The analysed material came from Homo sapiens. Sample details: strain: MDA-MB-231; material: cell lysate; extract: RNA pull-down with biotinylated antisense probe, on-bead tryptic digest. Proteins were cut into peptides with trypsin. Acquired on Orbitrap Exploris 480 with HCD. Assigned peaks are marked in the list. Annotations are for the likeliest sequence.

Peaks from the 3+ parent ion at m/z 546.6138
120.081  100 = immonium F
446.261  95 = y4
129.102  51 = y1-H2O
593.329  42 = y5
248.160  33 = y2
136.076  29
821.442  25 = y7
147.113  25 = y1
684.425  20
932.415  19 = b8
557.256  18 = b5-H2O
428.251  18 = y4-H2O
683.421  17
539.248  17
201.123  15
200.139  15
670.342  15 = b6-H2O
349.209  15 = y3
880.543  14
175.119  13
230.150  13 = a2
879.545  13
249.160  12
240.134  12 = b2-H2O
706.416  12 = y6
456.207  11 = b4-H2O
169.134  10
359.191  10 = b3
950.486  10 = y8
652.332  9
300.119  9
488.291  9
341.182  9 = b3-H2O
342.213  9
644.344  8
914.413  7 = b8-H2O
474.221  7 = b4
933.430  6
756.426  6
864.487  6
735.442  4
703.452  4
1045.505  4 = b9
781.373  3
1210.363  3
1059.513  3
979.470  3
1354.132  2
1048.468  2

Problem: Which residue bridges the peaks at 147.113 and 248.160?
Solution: That is a gap of 101.047, so it matches threonine (T) (residue mass 101.048).

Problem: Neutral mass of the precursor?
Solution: From (m/z − 1.00728) × 3 we get 1636.820 Da.

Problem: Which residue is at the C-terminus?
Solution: It is lysine (K).

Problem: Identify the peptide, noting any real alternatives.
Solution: EKTDTLEDLFPTTK, secure

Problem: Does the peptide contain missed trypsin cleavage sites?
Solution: Missed after K2; count 1.